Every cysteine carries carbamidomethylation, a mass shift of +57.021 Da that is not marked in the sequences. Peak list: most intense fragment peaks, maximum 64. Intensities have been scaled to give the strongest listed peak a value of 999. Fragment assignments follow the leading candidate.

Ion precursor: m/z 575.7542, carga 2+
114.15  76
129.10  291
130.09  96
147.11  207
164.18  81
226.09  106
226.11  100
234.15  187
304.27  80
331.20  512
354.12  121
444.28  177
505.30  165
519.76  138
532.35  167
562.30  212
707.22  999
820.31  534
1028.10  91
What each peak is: y1 +K (147.11), y2 +S (234.15), y3 +P (331.20), y4 +I (444.28), b5 (707.22), b5++ (354.12), b6 +I (820.31), y1-H2O (129.10), y1-NH3 (130.09)
Assignment: DRCCDIPSK (confidence 99%)
Elemental formula: C44H75N15O17S2
Monoisotopic mass: 1149.4907 Da
Cleavages seen: 4 of 8
From protein: Collagen alpha-1(XII) chain isoform X1 (COL12A1, A0ABM5GDJ7)
Residues: 2722-2730
Protein's organism: Pogona vitticeps

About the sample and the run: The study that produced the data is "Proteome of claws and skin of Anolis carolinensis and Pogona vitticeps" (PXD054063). Organisms in this study: Anolis carolinensis and Pogona vitticeps. Recorded for this sample: material: back skin. The enzyme used for digestion was trypsin. Setup: Orbitrap Exploris 480, HCD.